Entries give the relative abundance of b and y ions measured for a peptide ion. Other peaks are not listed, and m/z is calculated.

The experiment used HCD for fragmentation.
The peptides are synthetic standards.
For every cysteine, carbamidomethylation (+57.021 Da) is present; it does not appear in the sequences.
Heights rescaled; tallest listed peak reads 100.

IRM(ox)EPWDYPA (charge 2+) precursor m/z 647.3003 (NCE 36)
187.108  100 (y2)
270.192  2 (b2)
322.165  3 (b5²⁺)
350.171  5 (y3)
415.205  1 (b6²⁺)
417.228  1 (b3)
472.718  3 (b7²⁺)
546.270  9 (b4)
554.250  1 (b8²⁺)
643.323  2 (b5)
829.403  3 (b6)
944.429  51 (b7)
1107.493  7 (b8)

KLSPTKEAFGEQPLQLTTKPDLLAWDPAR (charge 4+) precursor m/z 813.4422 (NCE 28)
175.119  5 (y1)
242.186  18 (b2)
322.661  6 (y5²⁺)
329.218  25 (b3)
343.209  100 (y3)
358.180  4 (y6²⁺)
392.732  2 (b7²⁺)
414.722  1 (y7²⁺)
428.250  5 (b8²⁺)
458.236  17 (y4)
501.785  5 (b9²⁺)
527.319  5 (b5)
530.295  2 (b10²⁺)
575.649  2 (y15³⁺)
577.304  12 (y10²⁺)
594.817  14 (b11²⁺)
641.351  11 (y11²⁺)
644.315  33 (y5)
645.695  38 (y17³⁺)
655.414  5 (b6)
658.846  66 (b12²⁺)
688.381  7 (y18³⁺)
691.875  5 (y12²⁺)
707.372  13 (b13²⁺)
715.352  33 (y6)
731.395  2 (y19³⁺)
742.399  17 (y13²⁺)
763.914  18 (b14²⁺)
770.750  3 (b21³⁺)
784.456  3 (b7)
798.941  27 (y14²⁺)
808.444  5 (b22³⁺)
827.944  17 (b15²⁺)
828.436  28 (y7)
855.493  9 (b8)
862.970  33 (y15²⁺)
869.818  2 (b24³⁺)
884.486  11 (b16²⁺)
919.512  12 (y16²⁺)
935.009  5 (b17²⁺)
941.520  8 (y8)
942.499  4 (y25³⁺)
968.039  93 (y17²⁺)
974.850  7 (y26³⁺)
985.533  5 (b18²⁺)
1002.562  5 (b9)
1003.861  15 (y27³⁺)
1032.068  6 (y18²⁺)
1041.556  9 (y28³⁺)
1049.581  3 (b19²⁺)
1056.547  3 (y9)
1059.583  4 (b10)
1096.589  3 (y19²⁺)
1125.100  9 (y20²⁺)
1153.600  35 (y10)
1155.621  7 (b21²⁺)
1188.626  10 (b11)
1198.634  4 (y21²⁺)
1212.163  2 (b22²⁺)
1234.153  2 (y22²⁺)
1268.705  2 (b23²⁺)
1281.695  3 (y11)
1304.223  2 (b24²⁺)
1316.684  24 (b12)
1382.743  4 (y12)
1483.790  2 (y13)
1526.821  2 (b14)

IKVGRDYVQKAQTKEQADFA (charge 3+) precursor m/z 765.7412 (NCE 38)
237.123  100 (y2)
242.186  44 (b2)
335.206  6 (b6²⁺)
341.255  16 (b3)
352.150  4 (y3)
416.737  6 (b7²⁺)
466.272  18 (b8²⁺)
530.301  17 (b9²⁺)
554.377  15 (b5)
594.348  13 (b10²⁺)
629.867  60 (b11²⁺)
669.404  41 (b6)
693.896  21 (b12²⁺)
744.420  23 (b13²⁺)
808.468  16 (b14²⁺)
832.468  34 (b7)
872.989  18 (b15²⁺)
909.431  30 (y8)
931.536  76 (b8)
937.018  12 (b16²⁺)
972.537  8 (b17²⁺)
1027.519  7 (y18²⁺)
1030.050  24 (b18²⁺)
1059.595  85 (b9)
1108.527  8 (y10)
1187.690  28 (b10)
1258.727  16 (b11)
1386.785  8 (b12)

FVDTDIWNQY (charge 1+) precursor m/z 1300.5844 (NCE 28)
247.144  14 (b2)
310.140  36 (y2)
362.171  17 (b3)
424.183  20 (y3)
463.219  11 (b4)
578.246  100 (b5)
610.262  38 (y4)
691.330  84 (b6)
723.346  6 (y5)
877.409  63 (b7)
991.452  37 (b8)
1119.510  36 (b9)